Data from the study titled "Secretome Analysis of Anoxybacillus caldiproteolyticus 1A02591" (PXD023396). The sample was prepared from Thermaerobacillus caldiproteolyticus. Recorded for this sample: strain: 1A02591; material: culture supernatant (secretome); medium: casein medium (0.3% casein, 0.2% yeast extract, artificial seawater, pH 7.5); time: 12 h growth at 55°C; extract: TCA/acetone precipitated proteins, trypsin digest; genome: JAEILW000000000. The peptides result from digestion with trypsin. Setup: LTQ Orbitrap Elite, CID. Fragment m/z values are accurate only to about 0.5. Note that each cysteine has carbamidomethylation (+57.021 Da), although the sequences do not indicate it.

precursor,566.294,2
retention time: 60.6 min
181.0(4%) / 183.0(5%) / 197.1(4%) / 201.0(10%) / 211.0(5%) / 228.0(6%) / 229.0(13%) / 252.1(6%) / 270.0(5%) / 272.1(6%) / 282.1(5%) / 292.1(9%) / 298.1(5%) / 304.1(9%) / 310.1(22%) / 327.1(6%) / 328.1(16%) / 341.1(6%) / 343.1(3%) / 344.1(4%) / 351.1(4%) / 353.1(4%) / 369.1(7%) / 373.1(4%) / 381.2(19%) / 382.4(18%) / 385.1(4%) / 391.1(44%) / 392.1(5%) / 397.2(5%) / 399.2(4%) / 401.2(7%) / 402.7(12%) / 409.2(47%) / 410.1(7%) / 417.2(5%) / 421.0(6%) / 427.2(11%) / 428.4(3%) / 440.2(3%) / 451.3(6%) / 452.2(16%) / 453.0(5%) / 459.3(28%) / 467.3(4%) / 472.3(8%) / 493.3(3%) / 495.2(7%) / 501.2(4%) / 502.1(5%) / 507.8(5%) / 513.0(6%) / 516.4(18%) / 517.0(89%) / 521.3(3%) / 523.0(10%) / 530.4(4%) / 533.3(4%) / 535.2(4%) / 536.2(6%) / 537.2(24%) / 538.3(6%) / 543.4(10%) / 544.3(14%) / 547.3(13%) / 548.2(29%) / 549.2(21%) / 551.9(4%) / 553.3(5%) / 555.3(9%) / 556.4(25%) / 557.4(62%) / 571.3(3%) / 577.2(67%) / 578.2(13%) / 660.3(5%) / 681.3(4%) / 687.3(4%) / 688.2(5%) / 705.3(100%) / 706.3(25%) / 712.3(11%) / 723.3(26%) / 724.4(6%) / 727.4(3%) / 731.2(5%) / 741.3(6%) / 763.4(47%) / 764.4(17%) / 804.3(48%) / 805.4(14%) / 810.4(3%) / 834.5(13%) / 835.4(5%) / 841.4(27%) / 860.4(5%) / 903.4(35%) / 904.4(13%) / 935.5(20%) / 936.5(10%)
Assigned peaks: {"201.0": "a2", "211.0": "b2-18", "229.0": "b2", "304.1": "y2", "310.1": "b3-18", "328.1": "b3", "373.1": "y3-18", "391.1": "y3", "392.1": "y3 13C", "402.7": "y6^2+", "409.2": "b4-18", "410.1": "b4-18 13C", "427.2": "b4", "428.4": "b4 13C", "452.2": "y7^2+", "537.2": "b5-18", "555.3": "b5", "557.4": "precursor-18^2+", "577.2": "y4", "578.2": "y4 13C", "687.3": "y5-18", "688.2": "y5-17", "705.3": "y5", "706.3": "y5 13C", "723.3": "b6-18", "741.3": "b6", "804.3": "y6", "805.4": "y6 13C", "810.4": "b7-18", "903.4": "y7", "904.4": "y7 13C"}
Proposed peptide: EVVVQWSER (99%)
Modifications: none
Theoretical neutral mass: 1130.5720 Da
Backbone bonds with an ion: 6 of 8
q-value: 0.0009
From protein: Tyrosine--tRNA ligase (tyrS, A0A7V9Z4E0)
Taxon: Thermaerobacillus caldiproteolyticus
Precursor neutral mass: 1130.573 Da
Residues the ladder does not order: E1-V2, E8-R9